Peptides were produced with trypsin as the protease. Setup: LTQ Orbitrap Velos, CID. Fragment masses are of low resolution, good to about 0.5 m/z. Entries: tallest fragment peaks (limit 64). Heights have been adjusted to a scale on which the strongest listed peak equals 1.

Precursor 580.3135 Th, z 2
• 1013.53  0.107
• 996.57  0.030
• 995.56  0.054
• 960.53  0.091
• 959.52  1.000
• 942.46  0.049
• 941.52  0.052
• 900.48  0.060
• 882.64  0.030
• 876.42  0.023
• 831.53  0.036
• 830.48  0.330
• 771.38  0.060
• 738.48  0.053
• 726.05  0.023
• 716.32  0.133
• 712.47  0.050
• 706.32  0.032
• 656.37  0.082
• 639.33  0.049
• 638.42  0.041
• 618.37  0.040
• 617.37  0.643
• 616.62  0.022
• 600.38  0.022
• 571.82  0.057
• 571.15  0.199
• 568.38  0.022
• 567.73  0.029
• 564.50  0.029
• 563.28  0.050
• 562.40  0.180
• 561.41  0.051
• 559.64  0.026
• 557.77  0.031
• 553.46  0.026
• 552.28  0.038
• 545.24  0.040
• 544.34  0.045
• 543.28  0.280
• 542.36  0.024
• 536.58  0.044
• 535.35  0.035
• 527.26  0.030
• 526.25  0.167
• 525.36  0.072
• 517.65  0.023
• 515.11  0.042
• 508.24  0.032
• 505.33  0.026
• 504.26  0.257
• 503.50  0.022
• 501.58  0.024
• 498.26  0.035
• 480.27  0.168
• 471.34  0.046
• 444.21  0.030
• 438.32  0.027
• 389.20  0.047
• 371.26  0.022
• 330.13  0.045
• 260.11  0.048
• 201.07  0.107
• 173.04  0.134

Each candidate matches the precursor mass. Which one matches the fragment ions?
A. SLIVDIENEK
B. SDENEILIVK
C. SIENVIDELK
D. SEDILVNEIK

Pick C, SIENVIDELK.

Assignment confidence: very high
What each peak is: 173.04: a2, 201.07: b2, 260.11: y2, 330.13: b3, 371.26: y3-18, 389.20: y3, 444.21: b4, 480.27: y8(2+), 504.26: y4, 505.33: y4 13C, 525.36: b5-18, 526.25: b5-17, 527.26: b5-17 13C, 543.28: b5, 544.34: b5 13C, 571.15: precursor-18(2+), 600.38: y5-17, 617.37: y5, 618.37: y5 13C, 638.42: b6-18, 639.33: b6-17, 656.37: b6, 716.32: y6, 771.38: b7, 830.48: y7, 831.53: y7 13C, 900.48: b8, 941.52: y8-18, 959.52: y8, 960.53: y8 13C, 995.56: b9-18, 1013.53: b9